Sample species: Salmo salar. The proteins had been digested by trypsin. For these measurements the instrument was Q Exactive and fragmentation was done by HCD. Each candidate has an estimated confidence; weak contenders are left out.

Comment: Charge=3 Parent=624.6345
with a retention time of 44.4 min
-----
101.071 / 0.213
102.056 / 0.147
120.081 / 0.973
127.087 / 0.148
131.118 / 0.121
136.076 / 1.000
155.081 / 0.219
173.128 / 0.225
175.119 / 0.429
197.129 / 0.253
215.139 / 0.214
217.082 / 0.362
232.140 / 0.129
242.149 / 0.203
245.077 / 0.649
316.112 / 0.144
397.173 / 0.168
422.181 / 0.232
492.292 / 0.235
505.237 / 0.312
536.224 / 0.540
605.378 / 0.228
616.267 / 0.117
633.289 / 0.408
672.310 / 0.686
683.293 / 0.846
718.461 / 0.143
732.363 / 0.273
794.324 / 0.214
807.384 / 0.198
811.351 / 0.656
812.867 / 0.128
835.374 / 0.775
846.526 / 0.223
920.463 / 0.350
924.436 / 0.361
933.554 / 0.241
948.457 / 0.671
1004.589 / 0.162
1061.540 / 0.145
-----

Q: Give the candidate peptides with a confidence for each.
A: RAWEEYLLQFNSC(+57.02)R (near certain, 99%)

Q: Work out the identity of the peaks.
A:
136.08	immonium Y
120.08	immonium F
683.29	y5
835.37	b6
672.31	b5
948.46	b7
811.35	y6
536.22	y4
175.12	y1
924.44	y7
920.46	a7
422.18	y3
794.32	y6-NH3
101.07	immonium Q
242.15	int. LQ
397.17	y6-H2O++
102.06	immonium E
1061.54	b8

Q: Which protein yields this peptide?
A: Complement component C8 alpha chain (c8a, A0A1S3LZ65), residues 517 to 530.